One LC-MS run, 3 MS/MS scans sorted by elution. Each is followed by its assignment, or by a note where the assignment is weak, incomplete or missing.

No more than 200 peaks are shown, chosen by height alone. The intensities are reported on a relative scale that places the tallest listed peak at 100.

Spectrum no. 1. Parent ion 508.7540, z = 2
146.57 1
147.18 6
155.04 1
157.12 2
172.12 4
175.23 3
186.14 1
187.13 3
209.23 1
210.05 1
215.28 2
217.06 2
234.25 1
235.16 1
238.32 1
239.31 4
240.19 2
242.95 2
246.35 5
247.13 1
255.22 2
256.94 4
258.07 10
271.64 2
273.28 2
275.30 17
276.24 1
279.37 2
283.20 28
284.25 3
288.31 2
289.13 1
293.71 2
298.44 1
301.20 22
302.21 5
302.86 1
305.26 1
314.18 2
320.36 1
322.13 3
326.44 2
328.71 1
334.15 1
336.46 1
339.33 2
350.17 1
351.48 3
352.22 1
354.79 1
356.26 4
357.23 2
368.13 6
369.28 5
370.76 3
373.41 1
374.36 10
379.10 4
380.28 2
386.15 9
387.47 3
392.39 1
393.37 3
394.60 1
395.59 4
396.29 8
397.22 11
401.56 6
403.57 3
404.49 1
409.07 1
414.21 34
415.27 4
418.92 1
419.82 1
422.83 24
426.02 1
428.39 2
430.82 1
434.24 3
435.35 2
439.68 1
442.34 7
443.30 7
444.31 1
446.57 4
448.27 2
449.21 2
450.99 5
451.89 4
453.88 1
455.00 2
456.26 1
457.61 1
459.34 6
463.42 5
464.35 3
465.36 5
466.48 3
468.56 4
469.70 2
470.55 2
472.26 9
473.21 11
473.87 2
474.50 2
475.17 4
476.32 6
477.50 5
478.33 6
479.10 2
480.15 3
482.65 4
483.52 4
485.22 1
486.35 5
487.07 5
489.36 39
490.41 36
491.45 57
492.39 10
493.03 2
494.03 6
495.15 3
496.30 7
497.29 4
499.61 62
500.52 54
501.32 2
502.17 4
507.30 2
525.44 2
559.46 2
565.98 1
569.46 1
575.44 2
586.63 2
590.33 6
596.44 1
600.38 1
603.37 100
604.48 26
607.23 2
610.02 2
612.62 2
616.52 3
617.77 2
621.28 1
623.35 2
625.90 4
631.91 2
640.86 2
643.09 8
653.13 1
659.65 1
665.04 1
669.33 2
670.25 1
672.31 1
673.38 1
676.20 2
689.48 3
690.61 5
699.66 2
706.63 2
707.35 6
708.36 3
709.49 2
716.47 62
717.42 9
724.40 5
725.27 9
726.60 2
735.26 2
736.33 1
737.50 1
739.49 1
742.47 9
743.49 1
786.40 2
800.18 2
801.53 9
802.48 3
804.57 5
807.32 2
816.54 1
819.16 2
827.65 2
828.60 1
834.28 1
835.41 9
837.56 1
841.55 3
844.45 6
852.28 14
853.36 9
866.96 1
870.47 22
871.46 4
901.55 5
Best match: N[+0.9840]GQINDVQK
Assignment confidence: 0.98
Could also be: none close
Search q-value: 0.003 | Organism: Magallana gigas
Ion assignments:
y1	147.18
y2	275.30
b3-18	283.20
b3	301.20
y3-18	356.26
y3	374.36
b4-18	396.29
b4-17	397.22
b4	414.21
b4 isotope	415.27
y7^2+	422.83
y4-17	472.26
y4	489.36
parent-18^2+	499.61
y5	603.37
y5 isotope	604.48
y6	716.47
y6 isotope	717.42
b7-18	724.40
b7	742.47
b7 isotope	743.49
y7	844.45
b8	870.47
b8 isotope	871.46
y8	901.55

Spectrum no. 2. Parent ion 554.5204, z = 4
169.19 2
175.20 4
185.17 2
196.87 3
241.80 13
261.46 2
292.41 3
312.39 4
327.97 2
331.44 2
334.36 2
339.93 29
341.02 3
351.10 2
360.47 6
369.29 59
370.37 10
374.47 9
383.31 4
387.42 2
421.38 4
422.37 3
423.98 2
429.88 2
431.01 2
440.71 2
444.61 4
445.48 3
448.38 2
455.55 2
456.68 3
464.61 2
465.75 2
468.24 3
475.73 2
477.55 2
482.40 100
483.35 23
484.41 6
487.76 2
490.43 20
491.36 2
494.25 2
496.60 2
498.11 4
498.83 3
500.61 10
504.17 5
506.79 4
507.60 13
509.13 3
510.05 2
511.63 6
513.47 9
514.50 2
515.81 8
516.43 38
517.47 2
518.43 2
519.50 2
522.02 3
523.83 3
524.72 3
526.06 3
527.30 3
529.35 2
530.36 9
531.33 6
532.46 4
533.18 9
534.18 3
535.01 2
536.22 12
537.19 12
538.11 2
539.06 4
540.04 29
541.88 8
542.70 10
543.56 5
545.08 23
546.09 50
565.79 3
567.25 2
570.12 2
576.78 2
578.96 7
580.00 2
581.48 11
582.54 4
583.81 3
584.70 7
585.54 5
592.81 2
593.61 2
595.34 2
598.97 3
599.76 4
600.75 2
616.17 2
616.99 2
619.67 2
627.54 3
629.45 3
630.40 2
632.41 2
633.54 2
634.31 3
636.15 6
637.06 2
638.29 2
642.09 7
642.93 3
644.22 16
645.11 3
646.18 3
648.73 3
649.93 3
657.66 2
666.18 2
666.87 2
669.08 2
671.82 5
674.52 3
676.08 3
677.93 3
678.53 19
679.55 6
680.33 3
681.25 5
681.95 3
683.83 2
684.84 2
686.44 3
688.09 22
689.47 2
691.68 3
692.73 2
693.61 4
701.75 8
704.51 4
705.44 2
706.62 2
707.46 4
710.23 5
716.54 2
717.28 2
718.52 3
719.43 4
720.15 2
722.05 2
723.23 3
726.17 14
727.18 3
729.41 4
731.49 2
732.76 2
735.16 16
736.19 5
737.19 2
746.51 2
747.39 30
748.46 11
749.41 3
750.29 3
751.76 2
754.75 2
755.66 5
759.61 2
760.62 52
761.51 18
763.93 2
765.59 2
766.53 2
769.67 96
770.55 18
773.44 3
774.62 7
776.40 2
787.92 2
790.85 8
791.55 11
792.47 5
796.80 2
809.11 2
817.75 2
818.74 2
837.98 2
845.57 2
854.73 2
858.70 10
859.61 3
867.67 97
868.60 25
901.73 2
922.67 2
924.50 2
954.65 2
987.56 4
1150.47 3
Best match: PGHEYYPGKEEYSPVIGHR
Assignment confidence: 0.99
Could also be: none close
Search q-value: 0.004
Ion assignments:
y1	175.20
y4^2+	241.80
y6^2+	339.93
y3	369.29
y3 isotope	370.37
b6^2+	374.47
y4	482.40
y4 isotope	483.35
y13^3+	490.43
b13^3+	513.47
y14^3+	545.08
y5	581.48
y5 isotope	582.54
b11^2+	644.22
y6	678.53
y6 isotope	679.55
y17^3+	688.09
b12^2+ or y13-18^2+	726.17
y13^2+	735.16
b6	747.39
b6 isotope	748.46
b13-18^2+	760.62
b13^2+	769.67
b15-18^2+	858.70
b15^2+	867.67

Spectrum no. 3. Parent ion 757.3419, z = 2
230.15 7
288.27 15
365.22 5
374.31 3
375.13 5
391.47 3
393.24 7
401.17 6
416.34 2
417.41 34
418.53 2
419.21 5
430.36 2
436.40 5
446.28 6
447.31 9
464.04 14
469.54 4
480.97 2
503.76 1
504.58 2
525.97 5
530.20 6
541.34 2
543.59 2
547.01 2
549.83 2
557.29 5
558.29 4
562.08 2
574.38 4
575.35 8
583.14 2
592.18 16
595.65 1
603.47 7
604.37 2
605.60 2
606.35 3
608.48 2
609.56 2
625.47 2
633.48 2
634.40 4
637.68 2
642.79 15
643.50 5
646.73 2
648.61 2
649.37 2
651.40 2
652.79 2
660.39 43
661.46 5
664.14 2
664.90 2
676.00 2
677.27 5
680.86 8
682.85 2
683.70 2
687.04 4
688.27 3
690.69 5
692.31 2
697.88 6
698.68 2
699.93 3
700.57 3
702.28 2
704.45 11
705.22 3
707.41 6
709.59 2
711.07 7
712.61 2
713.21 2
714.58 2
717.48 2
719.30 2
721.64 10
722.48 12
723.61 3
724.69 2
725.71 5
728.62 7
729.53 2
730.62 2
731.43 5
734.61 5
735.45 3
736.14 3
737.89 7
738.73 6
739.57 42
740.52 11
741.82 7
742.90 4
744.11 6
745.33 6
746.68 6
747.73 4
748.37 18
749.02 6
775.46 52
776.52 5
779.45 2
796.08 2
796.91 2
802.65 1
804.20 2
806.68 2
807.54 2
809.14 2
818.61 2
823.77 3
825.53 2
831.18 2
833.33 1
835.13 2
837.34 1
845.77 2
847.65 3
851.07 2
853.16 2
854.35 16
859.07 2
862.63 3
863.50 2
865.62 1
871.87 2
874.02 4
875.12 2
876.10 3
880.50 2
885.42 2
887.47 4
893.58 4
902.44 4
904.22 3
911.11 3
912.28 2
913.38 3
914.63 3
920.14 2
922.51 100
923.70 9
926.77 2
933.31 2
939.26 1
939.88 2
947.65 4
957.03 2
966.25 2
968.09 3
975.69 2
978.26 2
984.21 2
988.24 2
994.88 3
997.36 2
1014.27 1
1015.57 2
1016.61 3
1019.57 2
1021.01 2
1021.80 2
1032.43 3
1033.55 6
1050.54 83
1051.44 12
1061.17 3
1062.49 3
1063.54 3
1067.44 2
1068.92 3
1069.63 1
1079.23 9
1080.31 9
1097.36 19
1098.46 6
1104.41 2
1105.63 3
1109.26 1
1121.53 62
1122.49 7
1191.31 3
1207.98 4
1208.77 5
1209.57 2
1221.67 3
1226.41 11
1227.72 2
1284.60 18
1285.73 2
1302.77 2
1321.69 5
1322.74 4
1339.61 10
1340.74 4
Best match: N[+0.9840]NYAQFDGWELR
Assignment confidence: 0.70
Could also be: NN[+0.9840]YAQFDGWELR (0.30)
Localization is not certain.
Ion assignments for the leading candidate:
b2	230.15
y2	288.27
a3	365.22
b3-18	375.13
b3	393.24
y3	417.41
y3 isotope	418.53
b4-18	446.28
b4-17	447.31
b4	464.04
b5-17	575.35
b5	592.18
y10^2+	642.79
y5	660.39
y5 isotope	661.46
parent-18^2+	748.37
y6	775.46
y6 isotope	776.52
b7	854.35
y7	922.51
y7 isotope	923.70
y8-17	1033.55
y8	1050.54
y8 isotope	1051.44
b9	1097.36
b9 isotope	1098.46
y9	1121.53
y9 isotope	1122.49
b10	1226.41
y10	1284.60
y10 isotope	1285.73
b11-18	1321.69
b11-18 isotope	1322.74
b11	1339.61
b11 isotope	1340.74

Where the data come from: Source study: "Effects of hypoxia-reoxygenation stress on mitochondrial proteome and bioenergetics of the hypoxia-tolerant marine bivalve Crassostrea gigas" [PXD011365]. In terms of species, the sample is from Magallana gigas. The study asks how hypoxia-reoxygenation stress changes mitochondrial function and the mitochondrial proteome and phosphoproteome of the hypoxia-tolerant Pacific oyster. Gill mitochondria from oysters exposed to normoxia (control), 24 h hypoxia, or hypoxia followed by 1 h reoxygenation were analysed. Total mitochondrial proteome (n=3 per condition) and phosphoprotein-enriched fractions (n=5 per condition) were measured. Sample details: material: gill mitochondria. Digest: trypsin. Which fragmentation method? CID. MS2 resolution: low (0.5 m/z tolerance).